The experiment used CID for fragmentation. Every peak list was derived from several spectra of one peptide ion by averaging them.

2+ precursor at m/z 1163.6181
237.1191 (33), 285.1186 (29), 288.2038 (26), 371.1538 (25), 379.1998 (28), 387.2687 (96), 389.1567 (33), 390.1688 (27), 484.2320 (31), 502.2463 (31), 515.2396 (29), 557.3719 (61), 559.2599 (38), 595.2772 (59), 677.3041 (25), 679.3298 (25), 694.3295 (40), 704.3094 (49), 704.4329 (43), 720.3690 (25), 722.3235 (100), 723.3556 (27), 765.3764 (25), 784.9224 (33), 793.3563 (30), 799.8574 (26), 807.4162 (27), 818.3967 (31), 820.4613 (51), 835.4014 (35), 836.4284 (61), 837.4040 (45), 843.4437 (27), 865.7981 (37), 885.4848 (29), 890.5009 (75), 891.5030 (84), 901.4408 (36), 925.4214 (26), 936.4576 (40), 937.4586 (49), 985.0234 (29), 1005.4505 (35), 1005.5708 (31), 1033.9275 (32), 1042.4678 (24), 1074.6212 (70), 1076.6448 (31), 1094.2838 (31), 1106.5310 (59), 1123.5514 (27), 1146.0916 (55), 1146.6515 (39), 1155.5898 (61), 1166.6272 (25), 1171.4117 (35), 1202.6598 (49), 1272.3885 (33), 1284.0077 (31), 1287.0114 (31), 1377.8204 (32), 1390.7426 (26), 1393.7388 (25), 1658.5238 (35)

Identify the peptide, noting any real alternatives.
SAETLGYLTSTQALADFAVVIR
Probability correct: 99%

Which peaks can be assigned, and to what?
288.2038 y2, 371.1538 b4-H2O, 387.2687 y3, 389.1567 b4, 484.2320 b5-H2O, 502.2463 b5, 557.3719 y5, 559.2599 b6, 694.3295 a7, 704.3094 b7-H2O, 704.4329 y6, 722.3235 b7, 807.4162 a8, 835.4014 b8, 890.5009 y8, 891.5030 y8 13C, 936.4576 b9, 1005.4505 b10-H2O, 1074.6212 y10, 1106.5310 b11-H2O, 1202.6598 y11, 1390.7426 y13

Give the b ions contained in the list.
b4, b5, b6, b7, b8 and b9.

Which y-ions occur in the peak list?
y2, y3, y5, y6, y8, y10, y11 and y13.

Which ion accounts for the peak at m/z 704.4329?
m/z 704.4329 = y6; the last 6 residues (FAVVIR), charge 1+.

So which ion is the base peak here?
That's b7 at m/z 722.3235, in other words the first 7 residues (SAETLGY), charge 1+.